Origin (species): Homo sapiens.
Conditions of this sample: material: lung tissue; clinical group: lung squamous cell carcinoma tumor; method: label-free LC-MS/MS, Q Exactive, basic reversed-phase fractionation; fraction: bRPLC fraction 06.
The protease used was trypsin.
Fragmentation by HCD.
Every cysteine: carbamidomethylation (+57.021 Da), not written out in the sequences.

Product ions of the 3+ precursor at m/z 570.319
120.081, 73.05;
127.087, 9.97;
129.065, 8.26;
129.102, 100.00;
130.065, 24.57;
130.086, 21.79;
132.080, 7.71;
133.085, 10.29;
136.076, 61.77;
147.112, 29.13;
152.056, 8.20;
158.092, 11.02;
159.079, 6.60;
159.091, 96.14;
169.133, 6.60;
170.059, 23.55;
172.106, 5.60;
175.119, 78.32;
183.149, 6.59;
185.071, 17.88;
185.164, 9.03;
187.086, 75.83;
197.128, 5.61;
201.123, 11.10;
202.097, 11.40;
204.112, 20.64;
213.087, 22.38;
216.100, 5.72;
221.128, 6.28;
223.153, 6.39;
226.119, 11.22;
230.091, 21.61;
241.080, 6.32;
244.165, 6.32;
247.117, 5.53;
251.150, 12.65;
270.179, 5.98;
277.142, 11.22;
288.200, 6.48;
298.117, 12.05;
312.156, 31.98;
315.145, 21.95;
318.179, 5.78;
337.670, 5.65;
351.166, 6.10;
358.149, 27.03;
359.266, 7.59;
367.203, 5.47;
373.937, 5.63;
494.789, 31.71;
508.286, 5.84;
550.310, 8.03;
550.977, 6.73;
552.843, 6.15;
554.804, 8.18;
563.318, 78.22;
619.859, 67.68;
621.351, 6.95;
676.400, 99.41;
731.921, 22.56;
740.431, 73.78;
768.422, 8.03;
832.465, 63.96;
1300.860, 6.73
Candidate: [Carbamyl]-WQLLHRPQVGYIR - 99%
Chemical formula: C79H121N25O18 | Monoisotopic mass: 1707.9321 Da | Matched intensity: 53% | Backbone bonds with an ion: 9 of 12 | Protein match: Thrombospondin-3 (THBS3, P49746) | Residues: 879-891 | Order taken from the database: P7-V9, G10-Y11
Interpreted peaks: 175.119 (y_1), 288.200 (y_2), 508.286 (y_4), 832.465 (y_7), 494.789 (y_8++), 563.318 (y_9++), 619.859 (y_10++), 676.400 (y_11++), 740.431 (y_12++), 230.091 (b_1), 358.149 (b_2), 158.092 (y_1-NH3), 554.804 (y_9-NH3++), 731.921 (y_12-NH3++), 202.097 (a_1), 223.153 (int LH-CO), 226.119 (int PQ), 251.150 (int LH), 136.076 (imm. Y), 159.091 (imm. W)